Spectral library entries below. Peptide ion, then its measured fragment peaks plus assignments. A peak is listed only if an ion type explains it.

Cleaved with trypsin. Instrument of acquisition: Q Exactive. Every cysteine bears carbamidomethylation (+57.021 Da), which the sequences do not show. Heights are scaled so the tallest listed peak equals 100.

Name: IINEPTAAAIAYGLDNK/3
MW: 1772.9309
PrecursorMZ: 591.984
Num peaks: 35
157.132 24 internal AI-CO
171.112 19 internal GL
181.096 13 internal PT-H2O
185.127 19 internal AI
199.106 13 internal PT
199.179 77 a2
201.122 20 internal LD-CO
227.174 39 b2
229.116 21 internal LD
244.090 12 internal NE
244.126 15 y2-NH3
252.131 13 internal PTA-H2O
261.154 66 y2
270.144 12 internal PTA
292.127 16 internal AYG
323.133 12 internal NEP-H2O
341.144 13 internal NEP
341.182 13 internal PTAA
359.154 14 y3-NH3
376.179 32 y3
412.218 21 internal PTAAA
449.201 14 internal YGLD
470.261 13 b4
489.265 17 y4
525.298 16 internal PTAAAI
546.285 95 y5
692.324 12 y6-NH3
709.345 100 y6
739.397 23 b7
780.381 97 y7
810.431 27 b8
864.450 12 b9-NH3
881.467 39 b9
893.469 23 y8
964.508 16 y9
Probability correct: 0.99

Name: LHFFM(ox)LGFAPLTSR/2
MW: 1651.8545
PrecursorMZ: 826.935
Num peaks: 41
175.118 6 y1
223.154 19 a2
251.149 100 b2
257.138 6 internal HF-CO
262.149 4 y2
267.147 2 internal FF-CO
285.133 10 internal HF
295.110 2 internal FM(ox)
295.143 2 internal FF
346.171 3 y3-NH3
363.197 3 y3
380.205 4 b3-H2O
398.216 53 b3
432.201 3 internal HFF
442.175 4 internal FFM(ox)
545.284 7 b4
556.304 6 y5-NH3
573.332 18 y5
627.347 2 y6-NH3
628.321 4 y11++
644.369 11 y6
664.323 2 a5
692.318 10 b5
738.386 2 y13-CH4SO++
741.400 2 b6-CH4SO
770.389 5 y13++
777.405 4 a6
791.438 9 y7
794.932 3 precursor-CH4SO++
805.407 4 b6
848.456 45 y8
961.538 21 y9
981.499 2 a8
1009.491 1 b8
1016.529 3 b9-CH4SO
1044.576 19 y10-CH4SO
1108.574 9 y10
1191.645 33 y11-CH4SO
1255.643 16 y11
1338.712 47 y12-CH4SO
1402.709 22 y12
Probability correct: 0.99

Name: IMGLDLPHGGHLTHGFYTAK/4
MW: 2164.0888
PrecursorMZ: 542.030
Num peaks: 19
201.122 23 y2-NH3
217.135 100 a2
218.148 12 y2
245.130 18 b2
252.107 14 internal HGG
286.138 91 internal GLD
302.151 13 b3
319.195 20 y3
417.176 21 internal MGLD
439.227 22 b8++
482.258 10 y4
486.215 9 internal PHGGH
599.299 18 internal PHGGHL
686.342 26 y6
761.875 29 y14++
762.376 31 y14++ 13C
823.401 19 y7
924.459 21 y8
1288.632 21 y12
Probability correct: 0.99